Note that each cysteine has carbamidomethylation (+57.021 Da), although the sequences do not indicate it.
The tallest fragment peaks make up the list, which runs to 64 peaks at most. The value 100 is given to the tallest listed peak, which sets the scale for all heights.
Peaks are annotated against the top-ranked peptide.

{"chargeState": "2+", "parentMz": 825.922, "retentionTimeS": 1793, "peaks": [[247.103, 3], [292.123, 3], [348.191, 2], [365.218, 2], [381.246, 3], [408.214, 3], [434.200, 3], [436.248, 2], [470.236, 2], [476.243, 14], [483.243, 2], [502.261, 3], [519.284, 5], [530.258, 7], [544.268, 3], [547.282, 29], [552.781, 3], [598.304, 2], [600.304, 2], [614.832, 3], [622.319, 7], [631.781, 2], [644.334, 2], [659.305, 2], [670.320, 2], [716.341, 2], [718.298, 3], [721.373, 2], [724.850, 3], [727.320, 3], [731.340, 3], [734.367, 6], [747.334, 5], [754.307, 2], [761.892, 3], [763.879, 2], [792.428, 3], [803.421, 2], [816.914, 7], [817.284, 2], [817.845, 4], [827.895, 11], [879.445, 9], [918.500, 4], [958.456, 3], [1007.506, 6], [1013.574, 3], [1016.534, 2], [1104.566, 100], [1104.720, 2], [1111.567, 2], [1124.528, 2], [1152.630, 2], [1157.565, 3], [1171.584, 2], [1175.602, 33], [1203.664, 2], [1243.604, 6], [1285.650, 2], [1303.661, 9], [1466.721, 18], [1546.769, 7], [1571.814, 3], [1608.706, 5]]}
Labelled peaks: {"622.32": "y5", "792.43": "y7 +AV", "879.45": "y8 +S", "1007.51": "y9 +Q", "1104.57": "y10 +P", "552.78": "y10(2+)", "1175.60": "y11 +A", "1303.66": "y12 +Q", "1466.72": "y13 +Y", "348.19": "b3 +AIY", "476.24": "b4 +Q", "547.28": "b5 +A", "644.33": "b6 +P", "544.27": "y10-NH3(2+)", "1285.65": "y12-H2O", "724.85": "y13-H2O(2+)", "530.26": "b5-NH3", "816.91": "precursor-H2O(2+)"}
Assignment: AIYQAPQSAVDVFNK
Conf.: 0.99
Elemental formula: C75H115N19O23
Theoretical neutral mass: 1649.8413 Da
From protein: ABC transporter domain-containing protein (PDIGIT_LOCUS3732, A0A9W4U8C4)
Residues: 386-400
Precursor neutral mass: 1649.829 Da
Specificity: one end was not made by the enzyme
Order not fixed by the main ion series: A1-I2, A9-V10, D11-K15

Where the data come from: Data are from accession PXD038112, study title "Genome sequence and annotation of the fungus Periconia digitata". Biological source: Periconia digitata. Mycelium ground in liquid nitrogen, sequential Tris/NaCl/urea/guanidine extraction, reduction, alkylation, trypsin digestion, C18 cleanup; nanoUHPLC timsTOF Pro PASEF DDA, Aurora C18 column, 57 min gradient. The sample: strain: Y3 (CNCM I-4278); material: mycelium. Protease for the digest: trypsin. Spectra from timsTOF Pro.